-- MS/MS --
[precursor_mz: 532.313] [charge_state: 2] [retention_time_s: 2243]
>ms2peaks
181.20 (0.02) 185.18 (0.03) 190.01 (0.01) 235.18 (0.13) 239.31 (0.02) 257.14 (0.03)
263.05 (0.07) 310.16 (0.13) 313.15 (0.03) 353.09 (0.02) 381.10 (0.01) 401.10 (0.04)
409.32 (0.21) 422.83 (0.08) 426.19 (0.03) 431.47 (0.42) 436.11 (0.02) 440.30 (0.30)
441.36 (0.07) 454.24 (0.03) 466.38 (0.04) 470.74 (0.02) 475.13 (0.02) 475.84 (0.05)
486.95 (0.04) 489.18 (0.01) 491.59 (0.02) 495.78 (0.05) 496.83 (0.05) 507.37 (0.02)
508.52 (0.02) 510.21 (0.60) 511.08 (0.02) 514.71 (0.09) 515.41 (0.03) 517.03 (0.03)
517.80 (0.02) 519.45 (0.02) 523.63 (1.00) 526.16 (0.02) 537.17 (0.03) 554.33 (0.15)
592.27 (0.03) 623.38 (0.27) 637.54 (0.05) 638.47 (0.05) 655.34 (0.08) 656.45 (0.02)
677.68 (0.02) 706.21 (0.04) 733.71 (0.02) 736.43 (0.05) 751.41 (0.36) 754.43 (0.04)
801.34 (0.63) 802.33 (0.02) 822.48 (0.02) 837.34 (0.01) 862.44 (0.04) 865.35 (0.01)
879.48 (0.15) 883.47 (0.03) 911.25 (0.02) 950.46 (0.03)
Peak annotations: prec-18^2 at 523.63; y4 at 510.21; y7-18^2 at 431.47; y6 at 751.41; y7^2 at 440.30; y5 at 623.38; y3 at 409.32; b5 at 554.33; y7 at 879.48; y2 at 310.16; b6 at 655.34; b7-18 at 736.43; y8^2 at 475.84; b7 at 754.43; y7-17 at 862.44; y8 at 950.46; b3 at 313.15; b2 at 185.18; b8 at 883.47; y4 iso1 at 511.08; y1 at 181.20; b6 iso1 at 656.45
Sequence: LAQQLTVER[Label:13C(6)] - 99%
Modifications: a heavy SILAC label on R9 | Elemental formula: C39[13C]6H80N14O15 | Bond coverage: 8 of 8 | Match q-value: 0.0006 | Protein: Protein Noxp20 (Fam114a1, Q9D281) | Species: Mus musculus | Observed mass: 1062.611 Da | Order not fixed by the main ion series: none

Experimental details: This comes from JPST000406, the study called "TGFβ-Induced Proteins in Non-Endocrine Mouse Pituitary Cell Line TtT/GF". Species of origin: Mus musculus. Recorded for this sample: strain: TtT/GF; material: cultured cells; silac mix: vehicle (light) and TGFβ (heavy); fraction: fraction 12. Digestion: trypsin. Tandem mass spectra were obtained on LTQ Orbitrap. Fragments were measured at unit resolution, so match them within 0.5 m/z.